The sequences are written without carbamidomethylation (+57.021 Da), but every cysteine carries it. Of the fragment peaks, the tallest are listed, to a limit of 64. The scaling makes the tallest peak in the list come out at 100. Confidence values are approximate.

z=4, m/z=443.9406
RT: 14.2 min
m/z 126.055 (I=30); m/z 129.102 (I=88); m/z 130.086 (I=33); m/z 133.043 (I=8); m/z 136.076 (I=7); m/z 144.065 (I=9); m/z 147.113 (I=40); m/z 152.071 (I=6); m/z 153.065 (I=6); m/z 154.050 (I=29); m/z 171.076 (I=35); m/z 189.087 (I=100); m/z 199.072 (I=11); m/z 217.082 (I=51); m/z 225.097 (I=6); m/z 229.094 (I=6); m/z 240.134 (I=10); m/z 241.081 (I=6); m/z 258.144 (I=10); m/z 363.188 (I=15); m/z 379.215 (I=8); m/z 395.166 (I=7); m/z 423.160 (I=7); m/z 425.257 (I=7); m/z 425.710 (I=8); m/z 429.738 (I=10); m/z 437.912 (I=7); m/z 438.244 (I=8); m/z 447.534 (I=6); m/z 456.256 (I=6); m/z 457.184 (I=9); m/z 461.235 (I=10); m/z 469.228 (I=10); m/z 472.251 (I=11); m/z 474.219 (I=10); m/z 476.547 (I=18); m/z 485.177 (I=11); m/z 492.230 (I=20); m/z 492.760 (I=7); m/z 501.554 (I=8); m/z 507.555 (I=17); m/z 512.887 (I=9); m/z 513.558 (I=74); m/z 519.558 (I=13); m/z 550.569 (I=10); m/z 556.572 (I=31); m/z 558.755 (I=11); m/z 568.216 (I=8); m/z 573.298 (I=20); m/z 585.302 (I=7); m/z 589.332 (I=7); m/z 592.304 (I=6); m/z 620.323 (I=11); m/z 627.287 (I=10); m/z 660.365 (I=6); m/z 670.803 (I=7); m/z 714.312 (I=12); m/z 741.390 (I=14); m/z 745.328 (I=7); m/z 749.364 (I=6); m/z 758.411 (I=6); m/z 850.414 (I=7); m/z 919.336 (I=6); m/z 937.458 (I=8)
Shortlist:
1. SEESSH[Oxidation]YSTEKESEK, 65%
Peak labels: y1-H2O at 129.102, y1-NH3 at 130.086, imm Y at 136.076, y1 at 147.113, a2 at 189.087, b2-H2O at 199.072, b2 at 217.082, y2-H2O at 258.144, y3 at 363.188, y7²⁺ at 425.710, y11³⁺ at 447.534, y8²⁺ at 469.228, y4-H2O at 474.219, y12³⁺ at 476.547, y4 at 492.230, y13³⁺ at 519.558, b10-H2O²⁺ at 568.216, y5 at 620.323, y10²⁺ at 627.287, y11²⁺ at 670.803, y12²⁺ at 714.312, y6 at 749.364, y7 at 850.414, y8 at 937.458

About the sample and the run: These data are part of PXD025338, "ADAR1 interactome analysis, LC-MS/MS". The sample is from Homo sapiens. Experimental condition: strain: HEK-293T; material: cells. The enzyme used for digestion was trypsin. For these measurements the instrument was Q Exactive and fragmentation was done by HCD.